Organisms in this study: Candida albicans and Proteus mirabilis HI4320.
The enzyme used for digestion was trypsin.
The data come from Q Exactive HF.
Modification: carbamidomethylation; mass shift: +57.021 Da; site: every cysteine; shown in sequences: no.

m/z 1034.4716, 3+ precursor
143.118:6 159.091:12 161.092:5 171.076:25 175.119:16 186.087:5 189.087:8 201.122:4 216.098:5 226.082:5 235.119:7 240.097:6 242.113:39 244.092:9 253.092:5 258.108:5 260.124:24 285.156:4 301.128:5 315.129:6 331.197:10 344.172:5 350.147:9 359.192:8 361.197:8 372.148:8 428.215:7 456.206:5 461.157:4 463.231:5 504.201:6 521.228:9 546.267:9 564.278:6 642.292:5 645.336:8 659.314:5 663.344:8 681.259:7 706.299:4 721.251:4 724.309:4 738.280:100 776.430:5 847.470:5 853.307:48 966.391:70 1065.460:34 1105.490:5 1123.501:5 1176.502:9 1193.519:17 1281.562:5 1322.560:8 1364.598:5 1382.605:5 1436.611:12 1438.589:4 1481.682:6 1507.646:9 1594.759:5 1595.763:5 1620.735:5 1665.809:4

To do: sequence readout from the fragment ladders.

The precursor sits at m/z 1034.4716 with charge 3+, so the neutral mass is 3100.393 Da.

The y-ion series, read from the C-terminus, with a start of 19.018 (water plus a proton):
y1 175.119: +156.101 = R
y2 361.197: +186.078 = W
y3 521.228: +160.031 = C(+57.02)
y4 681.259: +160.031 = C(+57.02)
y5 738.280: +57.021 = G
y6 853.307: +115.027 = D
y7 966.391: +113.084 = L/I
y8 1065.460: +99.069 = V
y9 1193.519: +128.059 = Q
y10 1322.560: +129.041 = E
y11 1436.611: +114.051 = N
y12 1507.646: +71.035 = A
y13 1620.735: +113.089 = L/I
Delta mass, final y ion to intact peptide (MH+): 1480.67 = a stretch that the mass alone does not identify

b series, read from the N-terminus, beginning at a proton (1.007):
b2 189.087: +188.080 = possibly G + M, or S + T (order not shown)
b3 260.124: +71.037 = A
b4 359.192: +99.068 = V
b6 659.314: +300.122 = possibly H + Y, or N + W (order not shown)
b ion 1281.562: +622.248 = a stretch that the mass alone does not identify
b ion 1382.605: +101.043 = T
b ion 1481.682: +99.077 = V
b ion 1594.759: +113.077 = L/I
b ion 1665.809: +71.050 = A

Combined: <188.080>AV<300.122><622.248>TVLANEQVLDGCCWR. These steps give only the mass of each gap. L is written for L/I.

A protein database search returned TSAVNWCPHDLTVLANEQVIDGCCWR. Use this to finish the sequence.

The gap of 188.080 is TS, calculated 188.080.
The gap of 300.122 is NW, calculated 300.122.
The gap of 622.248 is C[+57.0215]PHDL, calculated 622.253.
The whole peptide comes to 3100.395 Da, against 3100.393 measured.

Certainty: 99%
Peak assignments:
- y1 +R, 175.119
- y2 +W, 361.197
- y3 +C, 521.228
- y4 +C, 681.259
- y5 +G, 738.280
- y6 +D, 853.307
- y7 +I, 966.391
- y8 +V, 1065.460
- y9 +Q, 1193.519
- y10 +E, 1322.560
- y11 +N, 1436.611
- y12 +A, 1507.646
- y13 +L, 1620.735
- b2 +TS, 189.087
- b3 +A, 260.124
- b4 +V, 359.192
- b6 +NW, 659.314
- b11, 1281.562
- b12 +T, 1382.605
- b13 +V, 1481.682
- b14 +L, 1594.759
- b15 +A, 1665.809
- y2-NH3, 344.172
- y3-NH3, 504.201
- y5-NH3, 721.251
- b2-H2O, 171.076
- b3-H2O, 242.113
- b5-NH3, 456.206
- b6-NH3, 642.292
- b12-H2O, 1364.598
- a2, 161.092
- a4, 331.197
- internal-AN, 186.087
- internal-TV, 201.122
- internal-NE-CO, 216.098
- internal-NE-H2O, 226.082
- internal-PH, 235.119
- internal-EQ-H2O, 240.097
- internal-NE, 244.092
- internal-HD, 253.092
- internal-EQ, 258.108
- internal-AVN, 285.156
- internal-NW, 301.128
- internal-ANE, 315.129
- internal-PHD, 350.147
- internal-NEQ, 372.148
- internal-LANE, 428.215
- internal-NWC, 461.157
- internal-PHDL, 463.231
- internal-PHDLT, 564.278
- internal-PHDLTV, 663.344
- W immonium, 159.091
- b14+i, 1595.763